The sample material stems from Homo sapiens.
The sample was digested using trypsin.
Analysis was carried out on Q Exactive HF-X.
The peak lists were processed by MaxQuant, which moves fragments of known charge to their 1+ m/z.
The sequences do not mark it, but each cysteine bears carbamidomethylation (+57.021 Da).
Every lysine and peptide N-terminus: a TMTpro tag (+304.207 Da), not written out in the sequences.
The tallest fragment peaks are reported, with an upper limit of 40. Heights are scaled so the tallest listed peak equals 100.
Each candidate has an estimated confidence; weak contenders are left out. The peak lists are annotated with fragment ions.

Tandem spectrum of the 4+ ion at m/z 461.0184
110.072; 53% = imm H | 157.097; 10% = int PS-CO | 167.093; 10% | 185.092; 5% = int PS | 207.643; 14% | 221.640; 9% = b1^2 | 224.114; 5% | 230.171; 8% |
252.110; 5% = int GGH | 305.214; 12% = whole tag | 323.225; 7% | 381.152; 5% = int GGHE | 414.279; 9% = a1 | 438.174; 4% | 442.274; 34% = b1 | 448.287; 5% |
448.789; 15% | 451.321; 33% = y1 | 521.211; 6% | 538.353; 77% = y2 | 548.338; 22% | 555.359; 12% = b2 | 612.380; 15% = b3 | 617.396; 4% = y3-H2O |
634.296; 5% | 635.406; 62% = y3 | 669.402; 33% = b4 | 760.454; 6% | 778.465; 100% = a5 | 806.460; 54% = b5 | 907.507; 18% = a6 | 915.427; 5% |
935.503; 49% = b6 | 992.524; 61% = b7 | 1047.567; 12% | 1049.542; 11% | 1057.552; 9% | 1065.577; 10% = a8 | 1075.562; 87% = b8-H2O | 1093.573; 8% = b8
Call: HLGGHEGTIPSK
Estimated probability: 99%
Not ruled out: -
Molecular formula: C69[13C]14H135N19[15N]4O23
Error: -0.4 ppm
Share of listed intensity explained: 84%
Neutral mass: 1840.044 Da
Residues the ladder does not order: none